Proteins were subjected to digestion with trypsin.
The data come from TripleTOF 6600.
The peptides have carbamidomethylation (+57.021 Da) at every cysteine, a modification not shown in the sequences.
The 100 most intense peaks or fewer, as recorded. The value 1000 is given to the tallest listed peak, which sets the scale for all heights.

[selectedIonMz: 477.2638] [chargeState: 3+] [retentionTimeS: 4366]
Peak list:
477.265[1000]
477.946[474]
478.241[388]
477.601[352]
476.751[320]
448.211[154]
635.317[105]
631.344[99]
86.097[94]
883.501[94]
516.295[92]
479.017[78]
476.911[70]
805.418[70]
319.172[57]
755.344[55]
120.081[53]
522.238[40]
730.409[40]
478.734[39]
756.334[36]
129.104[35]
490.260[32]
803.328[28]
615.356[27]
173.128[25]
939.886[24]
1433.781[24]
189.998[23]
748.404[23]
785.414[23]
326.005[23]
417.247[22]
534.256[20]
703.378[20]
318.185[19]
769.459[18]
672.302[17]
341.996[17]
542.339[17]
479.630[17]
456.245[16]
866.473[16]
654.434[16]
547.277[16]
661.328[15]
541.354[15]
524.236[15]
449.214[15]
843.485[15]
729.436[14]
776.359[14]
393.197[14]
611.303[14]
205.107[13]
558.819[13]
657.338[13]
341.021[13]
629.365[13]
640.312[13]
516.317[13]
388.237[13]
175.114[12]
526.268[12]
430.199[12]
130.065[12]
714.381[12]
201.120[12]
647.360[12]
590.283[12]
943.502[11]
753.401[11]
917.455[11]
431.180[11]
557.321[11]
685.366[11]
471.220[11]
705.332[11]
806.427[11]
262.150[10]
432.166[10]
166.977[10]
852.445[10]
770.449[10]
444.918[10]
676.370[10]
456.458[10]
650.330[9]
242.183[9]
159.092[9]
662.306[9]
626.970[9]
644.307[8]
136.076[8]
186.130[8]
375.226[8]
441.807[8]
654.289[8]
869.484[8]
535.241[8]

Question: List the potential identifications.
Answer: LKWILDNVEGSR
Certainty: firm

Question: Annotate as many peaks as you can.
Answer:
| m/z | ion |
|---|---|
| 477.265 | prec+++ |
| 477.601 | prec+++ 13C |
| 448.211 | y4+ |
| 86.097 | immonium L/I |
| 883.501 | b7+ |
| 319.172 | y3+ |
| 769.459 | b6+ |
| 456.245 | internal ILDN |
| 866.473 | b7-NH3+ |
| 654.434 | b5+ |
| 547.277 | y5+ |
| 661.328 | y6+ |
| 541.354 | b4+ |
| 449.214 | y4+ 13C |
| 776.359 | y7+ |
| 430.199 | y4-H2O+ |
| 431.180 | y4-NH3+ |
| 262.150 | y2+ |
| 650.330 | y11-NH3++ |
| 242.183 | b2+ |
| 159.092 | immonium W |
| 644.307 | y6-NH3+ |

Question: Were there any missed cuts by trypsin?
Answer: The missed-cleavage count is 1, with no cut after K2.

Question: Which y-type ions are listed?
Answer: y2, y3, y4, y5, y6 and y7.